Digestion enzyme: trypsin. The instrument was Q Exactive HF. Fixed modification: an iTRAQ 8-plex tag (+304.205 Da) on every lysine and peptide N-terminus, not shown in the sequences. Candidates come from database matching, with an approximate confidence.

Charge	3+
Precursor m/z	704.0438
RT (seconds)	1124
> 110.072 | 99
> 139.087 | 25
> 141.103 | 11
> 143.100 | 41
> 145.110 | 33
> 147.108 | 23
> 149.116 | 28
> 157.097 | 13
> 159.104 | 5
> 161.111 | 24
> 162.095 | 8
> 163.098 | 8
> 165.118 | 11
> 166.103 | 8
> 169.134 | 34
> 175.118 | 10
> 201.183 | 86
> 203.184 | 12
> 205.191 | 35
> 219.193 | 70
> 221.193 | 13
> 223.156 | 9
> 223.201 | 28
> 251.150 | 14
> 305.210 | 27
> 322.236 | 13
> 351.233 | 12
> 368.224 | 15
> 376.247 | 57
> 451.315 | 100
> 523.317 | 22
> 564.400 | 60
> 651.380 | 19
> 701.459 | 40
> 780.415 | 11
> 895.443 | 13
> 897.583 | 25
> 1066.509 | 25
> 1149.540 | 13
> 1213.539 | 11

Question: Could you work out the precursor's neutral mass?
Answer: 2109.110 Da = 3 × (m/z − 1.00728).

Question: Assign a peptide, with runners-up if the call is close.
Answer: {"AFQEDNGM[+15.9949]PVHLK": "99%"}

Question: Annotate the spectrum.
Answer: y1 = 451.315, y2 = 564.400, y3 = 701.459, y3²⁺ = 351.233, y5 = 897.583, b1 = 376.247, b2 = 523.317, b3 = 651.380, b4 = 780.415, b5 = 895.443, b7 = 1066.509, b8 = 1213.539, b8-CH4SO = 1149.540, int(HL-CO) = 223.156, int(HL) = 251.150, imm H = 110.072, tag ion = 305.210